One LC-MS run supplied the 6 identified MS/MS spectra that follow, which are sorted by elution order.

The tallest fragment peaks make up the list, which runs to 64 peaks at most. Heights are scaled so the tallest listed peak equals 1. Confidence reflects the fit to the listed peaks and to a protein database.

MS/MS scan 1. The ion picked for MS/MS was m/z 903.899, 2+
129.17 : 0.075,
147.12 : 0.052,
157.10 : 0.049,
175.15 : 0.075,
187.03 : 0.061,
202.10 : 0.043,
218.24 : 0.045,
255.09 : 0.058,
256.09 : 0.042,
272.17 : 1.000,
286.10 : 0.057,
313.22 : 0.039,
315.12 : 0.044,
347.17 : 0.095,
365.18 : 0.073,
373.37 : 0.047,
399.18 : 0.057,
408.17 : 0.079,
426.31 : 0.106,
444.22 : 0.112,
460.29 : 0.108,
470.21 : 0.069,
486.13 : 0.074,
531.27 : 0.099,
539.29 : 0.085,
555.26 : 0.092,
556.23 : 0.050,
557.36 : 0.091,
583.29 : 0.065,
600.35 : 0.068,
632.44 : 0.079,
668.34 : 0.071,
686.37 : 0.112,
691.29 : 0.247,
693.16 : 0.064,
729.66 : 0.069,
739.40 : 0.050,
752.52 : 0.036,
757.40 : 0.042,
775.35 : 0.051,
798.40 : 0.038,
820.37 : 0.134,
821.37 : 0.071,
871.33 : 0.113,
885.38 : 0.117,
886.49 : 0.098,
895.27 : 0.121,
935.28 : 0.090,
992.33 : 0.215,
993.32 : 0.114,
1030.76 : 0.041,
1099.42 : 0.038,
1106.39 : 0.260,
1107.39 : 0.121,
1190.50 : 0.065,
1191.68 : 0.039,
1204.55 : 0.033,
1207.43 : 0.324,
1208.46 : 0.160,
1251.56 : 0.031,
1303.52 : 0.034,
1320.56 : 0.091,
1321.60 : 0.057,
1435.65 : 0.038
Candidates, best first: {"VGESNLTNGDEPTQCSR": "90%"}
Labelled peaks:
a2: 129.17
y1: 175.15
b3: 286.10
y3-H2O: 347.17
y3: 365.18
b5-NH3: 470.21
b6-NH3: 583.29
b6: 600.35
y6: 691.29
b8-NH3: 798.40
y7: 820.37
y7 13C: 821.37
y8: 935.28
y9: 992.33
y9 13C: 993.32
b11-NH3: 1099.42
y10: 1106.39
y10 13C: 1107.39
y11-NH3: 1190.50
y11-NH3 13C: 1191.68
y11: 1207.43
y11 13C: 1208.46
y12-NH3: 1303.52
y12: 1320.56
y12 13C: 1321.60

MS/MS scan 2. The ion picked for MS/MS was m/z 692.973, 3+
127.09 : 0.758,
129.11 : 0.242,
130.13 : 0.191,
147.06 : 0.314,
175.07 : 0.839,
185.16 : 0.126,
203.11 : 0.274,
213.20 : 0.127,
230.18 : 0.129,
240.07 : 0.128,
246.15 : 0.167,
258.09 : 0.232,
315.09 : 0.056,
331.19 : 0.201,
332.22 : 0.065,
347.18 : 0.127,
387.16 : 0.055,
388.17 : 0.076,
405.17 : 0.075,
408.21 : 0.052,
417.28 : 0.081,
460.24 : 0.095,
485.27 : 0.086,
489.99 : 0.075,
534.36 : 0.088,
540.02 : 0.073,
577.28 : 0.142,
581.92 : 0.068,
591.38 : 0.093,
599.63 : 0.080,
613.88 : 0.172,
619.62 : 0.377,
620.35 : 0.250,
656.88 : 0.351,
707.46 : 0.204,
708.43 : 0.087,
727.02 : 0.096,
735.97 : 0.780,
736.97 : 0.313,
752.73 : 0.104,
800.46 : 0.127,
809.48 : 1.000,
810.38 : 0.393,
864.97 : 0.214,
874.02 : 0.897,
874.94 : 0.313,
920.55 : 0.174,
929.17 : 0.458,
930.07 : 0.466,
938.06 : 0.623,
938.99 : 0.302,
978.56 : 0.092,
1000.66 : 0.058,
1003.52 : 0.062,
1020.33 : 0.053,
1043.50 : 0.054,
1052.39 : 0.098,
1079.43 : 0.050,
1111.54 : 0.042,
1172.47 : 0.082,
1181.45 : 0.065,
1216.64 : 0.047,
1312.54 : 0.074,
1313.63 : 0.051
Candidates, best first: {"AMQEFGTMCTERDTETVK": "90%"}
Labelled peaks:
y1-H2O: 129.11
y1: 147.06
a2: 175.07
b2-H2O: 185.16
b2: 203.11
y2: 246.15
b3: 331.19
y3: 347.18
b4: 460.24
y5: 577.28
y10²⁺: 591.38
y11²⁺: 656.88
y12²⁺: 707.46
y13-H2O²⁺: 727.02
y13²⁺: 735.97
y14-H2O²⁺: 800.46
y14²⁺: 809.48
y15-H2O²⁺: 864.97
y15²⁺: 874.02
y16²⁺: 938.06
y17²⁺: 1003.52
y10: 1181.45
y11: 1312.54
y11 13C: 1313.63

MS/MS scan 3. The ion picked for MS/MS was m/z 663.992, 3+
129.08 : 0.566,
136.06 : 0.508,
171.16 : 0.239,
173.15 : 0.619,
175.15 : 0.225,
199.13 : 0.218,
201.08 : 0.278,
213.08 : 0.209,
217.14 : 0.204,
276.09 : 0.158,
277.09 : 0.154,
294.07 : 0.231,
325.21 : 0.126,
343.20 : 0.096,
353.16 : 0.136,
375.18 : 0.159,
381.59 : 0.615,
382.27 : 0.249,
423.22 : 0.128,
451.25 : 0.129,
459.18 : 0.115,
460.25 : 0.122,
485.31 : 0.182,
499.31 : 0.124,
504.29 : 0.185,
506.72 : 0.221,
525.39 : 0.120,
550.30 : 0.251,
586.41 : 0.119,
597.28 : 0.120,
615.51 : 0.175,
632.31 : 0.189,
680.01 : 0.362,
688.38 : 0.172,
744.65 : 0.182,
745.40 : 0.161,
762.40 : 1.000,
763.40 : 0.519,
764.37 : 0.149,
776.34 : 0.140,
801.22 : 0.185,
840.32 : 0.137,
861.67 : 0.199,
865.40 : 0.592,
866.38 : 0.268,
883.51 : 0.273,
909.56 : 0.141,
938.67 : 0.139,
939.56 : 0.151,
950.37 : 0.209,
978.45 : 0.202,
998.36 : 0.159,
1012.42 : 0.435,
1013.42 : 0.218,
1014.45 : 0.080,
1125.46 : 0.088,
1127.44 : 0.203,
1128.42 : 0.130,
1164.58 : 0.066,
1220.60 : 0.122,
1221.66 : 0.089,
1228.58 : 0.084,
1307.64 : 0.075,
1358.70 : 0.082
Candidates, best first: {"ATDSKEPPGELCPDVLYR": "90%"}
Labelled peaks:
immonium Y: 136.06
b2: 173.15
y1: 175.15
b4: 375.18
y6²⁺: 381.59
y3: 451.25
b5-H2O: 485.31
b10²⁺: 506.72
y4: 550.30
b6: 632.31
y12²⁺: 680.01
y13²⁺: 744.65
y6-NH3: 745.40
y6: 762.40
y6 13C: 763.40
y7: 865.40
y7 13C: 866.38
b9: 883.51
y16²⁺: 909.56
y8: 978.45
b10: 1012.42
b10 13C: 1013.42
b11: 1125.46
y10: 1164.58
b12: 1228.58
b13-H2O: 1307.64
y12: 1358.70

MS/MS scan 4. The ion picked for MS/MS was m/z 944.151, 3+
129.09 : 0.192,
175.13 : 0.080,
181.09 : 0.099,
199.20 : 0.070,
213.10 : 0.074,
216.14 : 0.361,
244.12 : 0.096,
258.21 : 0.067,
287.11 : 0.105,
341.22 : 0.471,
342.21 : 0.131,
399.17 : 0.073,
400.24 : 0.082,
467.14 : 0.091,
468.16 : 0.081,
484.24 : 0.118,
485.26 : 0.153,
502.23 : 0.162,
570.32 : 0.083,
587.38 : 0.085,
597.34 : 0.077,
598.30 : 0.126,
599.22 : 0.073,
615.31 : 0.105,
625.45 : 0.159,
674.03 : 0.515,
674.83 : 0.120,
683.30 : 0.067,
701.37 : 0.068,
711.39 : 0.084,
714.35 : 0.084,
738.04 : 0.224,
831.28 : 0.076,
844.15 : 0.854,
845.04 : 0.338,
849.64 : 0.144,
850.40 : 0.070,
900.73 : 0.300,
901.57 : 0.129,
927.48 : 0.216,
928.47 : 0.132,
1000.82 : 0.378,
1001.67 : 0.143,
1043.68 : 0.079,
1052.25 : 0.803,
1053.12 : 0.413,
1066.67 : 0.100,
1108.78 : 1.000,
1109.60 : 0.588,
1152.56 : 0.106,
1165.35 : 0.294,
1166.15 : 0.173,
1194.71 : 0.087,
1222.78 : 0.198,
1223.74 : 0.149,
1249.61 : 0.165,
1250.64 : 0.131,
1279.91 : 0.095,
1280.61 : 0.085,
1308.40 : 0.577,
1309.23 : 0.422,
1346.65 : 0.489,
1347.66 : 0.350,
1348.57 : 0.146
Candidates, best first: {"SQGNDILCLSLPDKPPPQPQQWNVR": "90%"}
Labelled peaks:
y1: 175.13
b2-NH3: 199.20
b2: 216.14
b5-H2O: 484.24
b5-NH3: 485.26
b5: 502.23
b6-H2O: 597.34
b6-NH3: 598.30
b6: 615.31
y10²⁺: 625.45
y11²⁺: 674.03
b7-NH3: 711.39
y12²⁺: 738.04
b8: 831.28
y14²⁺: 844.15
y15²⁺: 900.73
y7: 927.48
y7 13C: 928.47
y17²⁺ or b19²⁺: 1000.82
y18²⁺: 1052.25
y19²⁺: 1108.78
y9: 1152.56
y20²⁺: 1165.35
y21²⁺: 1222.78
y10: 1249.61
y10 13C: 1250.64
y22²⁺: 1279.91
y23²⁺: 1308.40
y11: 1346.65
y11 13C: 1347.66

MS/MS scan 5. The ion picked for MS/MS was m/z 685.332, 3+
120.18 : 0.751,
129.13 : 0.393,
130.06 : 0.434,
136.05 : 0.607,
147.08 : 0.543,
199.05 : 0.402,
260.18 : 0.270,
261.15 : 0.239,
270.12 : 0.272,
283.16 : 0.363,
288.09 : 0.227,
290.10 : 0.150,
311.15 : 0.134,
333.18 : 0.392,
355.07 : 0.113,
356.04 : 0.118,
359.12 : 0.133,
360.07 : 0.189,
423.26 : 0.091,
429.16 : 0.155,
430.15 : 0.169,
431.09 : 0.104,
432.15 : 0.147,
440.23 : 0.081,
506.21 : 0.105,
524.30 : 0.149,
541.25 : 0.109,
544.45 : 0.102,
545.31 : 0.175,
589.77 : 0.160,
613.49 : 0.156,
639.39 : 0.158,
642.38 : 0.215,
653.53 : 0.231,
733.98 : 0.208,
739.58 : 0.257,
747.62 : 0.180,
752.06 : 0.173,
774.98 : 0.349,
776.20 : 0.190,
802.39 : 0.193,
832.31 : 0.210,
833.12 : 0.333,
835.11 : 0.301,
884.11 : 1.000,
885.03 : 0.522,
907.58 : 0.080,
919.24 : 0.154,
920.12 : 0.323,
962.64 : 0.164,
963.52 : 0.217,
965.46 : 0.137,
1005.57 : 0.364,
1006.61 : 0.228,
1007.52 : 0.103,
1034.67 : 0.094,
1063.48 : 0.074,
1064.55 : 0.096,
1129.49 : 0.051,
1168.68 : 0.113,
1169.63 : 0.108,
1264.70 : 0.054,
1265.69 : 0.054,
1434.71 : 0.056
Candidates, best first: {"[+42.0106]-SSACDAGDHYPLHLLVWK": "90%"}
Labelled peaks:
y1-H2O: 129.13
b1: 130.06
immonium Y: 136.05
y1: 147.08
b2-H2O: 199.05
a3: 260.18
b3-H2O: 270.12
b3: 288.09
y2: 333.18
y3: 432.15
b5: 506.21
y4: 545.31
y15³⁺: 589.77
y16³⁺: 613.49
y17³⁺: 642.38
y10²⁺: 653.53
y12²⁺: 739.58
y13²⁺: 774.98
y14²⁺: 832.31
y15²⁺: 884.11
y16²⁺: 919.24
y8: 1005.57
y8 13C: 1006.61
y9: 1168.68

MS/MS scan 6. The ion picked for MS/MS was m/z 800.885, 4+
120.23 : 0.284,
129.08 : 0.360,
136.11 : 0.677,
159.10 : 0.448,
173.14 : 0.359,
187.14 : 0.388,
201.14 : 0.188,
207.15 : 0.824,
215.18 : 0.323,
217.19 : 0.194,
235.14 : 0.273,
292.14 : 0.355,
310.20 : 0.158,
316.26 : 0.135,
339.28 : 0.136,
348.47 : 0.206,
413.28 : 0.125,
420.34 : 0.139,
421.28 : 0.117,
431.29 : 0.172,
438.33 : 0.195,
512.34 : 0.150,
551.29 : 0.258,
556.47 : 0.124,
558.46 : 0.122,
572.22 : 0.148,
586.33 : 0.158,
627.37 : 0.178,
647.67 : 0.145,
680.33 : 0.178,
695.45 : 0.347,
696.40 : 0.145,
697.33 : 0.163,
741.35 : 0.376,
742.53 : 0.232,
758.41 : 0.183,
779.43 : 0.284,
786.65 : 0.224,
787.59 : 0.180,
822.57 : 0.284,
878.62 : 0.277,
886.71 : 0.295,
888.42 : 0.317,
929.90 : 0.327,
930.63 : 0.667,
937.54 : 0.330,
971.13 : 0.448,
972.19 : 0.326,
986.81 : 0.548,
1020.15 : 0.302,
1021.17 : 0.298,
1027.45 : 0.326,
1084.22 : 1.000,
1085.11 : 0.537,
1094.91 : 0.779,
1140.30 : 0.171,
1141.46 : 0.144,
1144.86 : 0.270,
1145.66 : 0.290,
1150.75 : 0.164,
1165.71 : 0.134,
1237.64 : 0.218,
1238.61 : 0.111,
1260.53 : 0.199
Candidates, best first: {"RNLQDNFQEDPIQMSMIIYSCLKEER": "90%"}
Labelled peaks:
immonium F: 120.23
a1: 129.08
immonium Y: 136.11
y3²⁺: 217.19
b4: 512.34
b5: 627.37
b6: 741.35
b6 13C: 742.53
b7: 888.42
y16²⁺: 971.13
y8: 1027.45
b9: 1145.66
b10: 1260.53

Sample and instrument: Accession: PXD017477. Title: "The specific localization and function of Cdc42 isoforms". Taxon: Homo sapiens. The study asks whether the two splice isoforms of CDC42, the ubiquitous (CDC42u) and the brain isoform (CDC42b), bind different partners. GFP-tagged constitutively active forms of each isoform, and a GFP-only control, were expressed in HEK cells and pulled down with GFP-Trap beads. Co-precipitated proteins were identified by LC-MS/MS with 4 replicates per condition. Sample details: strain: HEK; material: cell lysate; extract: GFP-Trap immunoprecipitation, on-bead trypsin/LysC digest; time: 2 days after transfection. Enzyme used for proteolysis: trypsin. Instrument: Orbitrap Fusion, HCD. Fragments were measured at unit resolution, so match them within 0.5 m/z.